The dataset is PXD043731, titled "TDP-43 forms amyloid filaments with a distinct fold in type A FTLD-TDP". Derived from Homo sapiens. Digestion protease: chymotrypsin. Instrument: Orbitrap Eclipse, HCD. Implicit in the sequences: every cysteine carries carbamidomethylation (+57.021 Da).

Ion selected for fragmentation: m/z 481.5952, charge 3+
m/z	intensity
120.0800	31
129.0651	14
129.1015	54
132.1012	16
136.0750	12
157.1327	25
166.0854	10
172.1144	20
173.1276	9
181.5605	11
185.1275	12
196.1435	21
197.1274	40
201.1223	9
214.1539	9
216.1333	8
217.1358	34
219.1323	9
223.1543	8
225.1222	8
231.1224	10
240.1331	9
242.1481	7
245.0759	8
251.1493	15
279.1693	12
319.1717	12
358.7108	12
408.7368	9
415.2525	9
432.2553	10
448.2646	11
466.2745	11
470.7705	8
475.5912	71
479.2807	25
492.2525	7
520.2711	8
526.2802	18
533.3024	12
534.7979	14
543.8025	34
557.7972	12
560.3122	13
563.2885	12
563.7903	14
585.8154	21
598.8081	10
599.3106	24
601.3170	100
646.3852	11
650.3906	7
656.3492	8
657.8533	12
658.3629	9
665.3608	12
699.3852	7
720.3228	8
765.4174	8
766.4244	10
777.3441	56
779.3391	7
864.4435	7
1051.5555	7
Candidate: QIDEQLRQIGSR
Match probability: 99%
Mods: none
Theoretical neutral mass: 1441.7637 Da
Bond coverage: 9 of 11
Protein: RNA-binding protein FXR1 (FXR1, P51114)
Position in protein: 370-381
Organism: Homo sapiens
Measured neutral mass: 1441.764 Da
Fragment assignments: {"a2": 214.1539, "b2-NH3": 225.1222, "b2": 242.1481, "y3": 319.1717, "y6++": 358.7108, "y7++": 415.2525, "y4": 432.2553, "y8-NH3++": 470.7705, "prec-H2O+++": 475.5912, "y8++": 479.2807, "y9-H2O++": 534.7979, "y9++": 543.8025, "y5": 560.3122, "y10++": 601.3170, "y11++": 657.8533, "y6-NH3": 699.3852}